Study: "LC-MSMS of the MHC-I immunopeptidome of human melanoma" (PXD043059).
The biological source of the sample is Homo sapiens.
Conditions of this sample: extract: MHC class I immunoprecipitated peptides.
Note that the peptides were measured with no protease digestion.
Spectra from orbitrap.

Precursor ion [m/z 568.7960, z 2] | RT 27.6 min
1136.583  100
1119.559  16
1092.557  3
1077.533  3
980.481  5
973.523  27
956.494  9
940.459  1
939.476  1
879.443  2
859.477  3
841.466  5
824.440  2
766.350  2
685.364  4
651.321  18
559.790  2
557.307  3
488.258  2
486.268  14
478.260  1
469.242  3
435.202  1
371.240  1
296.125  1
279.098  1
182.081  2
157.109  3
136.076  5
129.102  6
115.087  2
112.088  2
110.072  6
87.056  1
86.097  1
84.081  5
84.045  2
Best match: RTLDAQRNY (99%)
Modifications: none
Monoisotopic mass: 1135.5734 Da
Explained intensity: 67%
Backbone bonds with an ion: 7 of 8
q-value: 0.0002
Protein match: Thyrotropin-releasing hormone-degrading ectoenzyme (TRHDE, Q9UKU6)
Protein positions: 268-276
Species: Homo sapiens
Assigned peaks: y1 (182.081), y2 (296.125), y5 (651.321), y6 (766.350), y8 (980.481), b3 (371.240), b4 (486.268), b5 (557.307), b6 (685.364), b7 (841.466), b8++ (478.260), y2-NH3 (279.098), y3-NH3 (435.202), b4-NH3 (469.242), b7-NH3 (824.440), p-H2O++ (559.790), p (1136.583), imm. Q-NH3 (84.045), imm. L/I (86.097), imm. N (87.056), imm. R-NH3 (112.088), imm. Y (136.076)